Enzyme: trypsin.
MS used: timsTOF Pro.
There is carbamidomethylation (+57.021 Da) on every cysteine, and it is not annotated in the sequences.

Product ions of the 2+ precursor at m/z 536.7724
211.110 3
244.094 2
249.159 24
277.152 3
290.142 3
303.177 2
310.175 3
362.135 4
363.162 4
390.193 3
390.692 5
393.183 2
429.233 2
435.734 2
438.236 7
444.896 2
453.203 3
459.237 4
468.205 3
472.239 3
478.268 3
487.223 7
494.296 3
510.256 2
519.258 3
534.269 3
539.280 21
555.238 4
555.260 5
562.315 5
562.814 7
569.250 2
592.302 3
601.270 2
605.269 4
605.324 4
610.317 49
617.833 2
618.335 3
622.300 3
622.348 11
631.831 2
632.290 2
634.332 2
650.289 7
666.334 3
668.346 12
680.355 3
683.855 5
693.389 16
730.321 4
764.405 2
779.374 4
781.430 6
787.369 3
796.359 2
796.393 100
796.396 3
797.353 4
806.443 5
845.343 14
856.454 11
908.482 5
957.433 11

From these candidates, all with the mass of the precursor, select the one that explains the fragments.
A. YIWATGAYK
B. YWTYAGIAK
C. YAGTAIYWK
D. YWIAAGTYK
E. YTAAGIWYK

(A)
Matches (b and y ions) = 7 for A, 1 for B, 2 for C, 4 for D and 1 for E.

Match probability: 90%
Fragment ions: 211.110 y4-NH3++, 249.159 a2, 277.152 b2, 310.175 y2, 438.236 y4, 534.269 b4, 539.280 y5, 592.302 y6-H2O, 610.317 y6, 779.374 y7-NH3, 796.396 y7